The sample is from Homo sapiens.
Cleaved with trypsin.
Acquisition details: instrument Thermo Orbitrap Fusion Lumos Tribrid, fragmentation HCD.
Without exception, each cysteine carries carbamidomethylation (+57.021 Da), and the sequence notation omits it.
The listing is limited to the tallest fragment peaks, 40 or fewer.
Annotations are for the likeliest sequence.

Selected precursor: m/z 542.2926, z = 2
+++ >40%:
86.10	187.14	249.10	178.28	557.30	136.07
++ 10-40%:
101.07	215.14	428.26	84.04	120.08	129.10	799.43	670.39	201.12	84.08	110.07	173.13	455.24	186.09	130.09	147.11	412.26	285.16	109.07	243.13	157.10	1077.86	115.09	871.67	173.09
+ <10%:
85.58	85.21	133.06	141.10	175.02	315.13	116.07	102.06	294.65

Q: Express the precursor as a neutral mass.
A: 1082.571 Da, where the mass equals 2 times (m/z − 1.00728).

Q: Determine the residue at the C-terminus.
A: Glycine (G)

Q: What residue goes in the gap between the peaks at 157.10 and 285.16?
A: The step is 128.06; glutamine (Q) has residue mass 128.06 and matches it.

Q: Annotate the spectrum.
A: y2 +PG = 173.09; y4 +VR = 428.26; y5 +E = 557.30; y6 +I = 670.39; y7 +E = 799.43; b2 +VG = 157.10; b3 +Q = 285.16; y8-H2O^2 = 455.24; a2 = 129.10; GQE internal = 315.13; Imm-E-H2O = 84.04; Imm-L/I = 86.10; Imm-Q = 101.07; Imm-E = 102.06

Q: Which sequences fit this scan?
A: {"VGQEIEVRPG": "confident"}